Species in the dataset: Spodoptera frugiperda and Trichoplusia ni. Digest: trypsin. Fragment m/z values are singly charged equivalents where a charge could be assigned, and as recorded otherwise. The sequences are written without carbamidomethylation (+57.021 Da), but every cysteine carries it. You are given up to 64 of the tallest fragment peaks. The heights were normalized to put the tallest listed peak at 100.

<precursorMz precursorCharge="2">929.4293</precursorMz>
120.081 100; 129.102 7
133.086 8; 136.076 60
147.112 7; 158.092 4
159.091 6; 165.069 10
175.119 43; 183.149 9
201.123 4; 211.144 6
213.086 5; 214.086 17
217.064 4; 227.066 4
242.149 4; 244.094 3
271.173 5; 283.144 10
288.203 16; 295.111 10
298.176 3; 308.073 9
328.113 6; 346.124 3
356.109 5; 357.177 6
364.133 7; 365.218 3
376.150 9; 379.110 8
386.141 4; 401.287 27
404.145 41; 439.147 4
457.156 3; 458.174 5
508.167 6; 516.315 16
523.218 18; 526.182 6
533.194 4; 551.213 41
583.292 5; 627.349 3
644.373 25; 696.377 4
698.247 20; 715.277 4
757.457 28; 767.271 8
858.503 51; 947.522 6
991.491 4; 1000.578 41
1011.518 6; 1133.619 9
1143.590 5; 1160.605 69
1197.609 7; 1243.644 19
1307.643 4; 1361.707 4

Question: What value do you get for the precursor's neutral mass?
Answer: With 1.00728 as the proton mass, (m/z − 1.00728) × 2 = 1856.844 Da.

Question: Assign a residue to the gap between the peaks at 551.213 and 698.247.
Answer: The spacing comes out at 147.034. That corresponds to methionine (M) with oxidation, residue mass 147.035.

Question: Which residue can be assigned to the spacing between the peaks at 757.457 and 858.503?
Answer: The interval measures 101.046 and matches threonine (T), residue mass 101.048.

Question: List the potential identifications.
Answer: [Gln->pyro-Glu]-QEYFM[Oxidation]CAATLQDIIR
Reliability: firm, 99%
Close rivals: n/a

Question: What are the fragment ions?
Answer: 120.081 is imm(F); 136.076 is imm(Y); 158.092 is y1-NH3; 175.119 is y1; 213.086 is a2; 242.149 is int(LQ); 244.094 is int(QD); 271.173 is y2-NH3; 288.203 is y2; 295.111 is int(FM[Oxidation]); 308.073 is int(M[Oxidation]C); 357.177 is int(LQD); 376.150 is a3; 379.110 is int(M[Oxidation]CA); 401.287 is y3; 404.145 is b3; 458.174 is int(YFM[Oxidation]); 516.315 is y4; 523.218 is a4; 526.182 is int(FM[Oxidation]CA); 551.213 is b4; 627.349 is y5-NH3; 644.373 is y5; 698.247 is b5; 757.457 is y6; 858.503 is y7; 1000.578 is y9; 1143.590 is y10-NH3; 1160.605 is y10; 1243.644 is y11-CH4SO; 1307.643 is y11

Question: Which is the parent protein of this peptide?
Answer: Alpha-1,4 glucan phosphorylase (LOC118265182, A0A9R0EH32, Spodoptera frugiperda), residues 295 to 309; it is shared, with other genes numbering 2.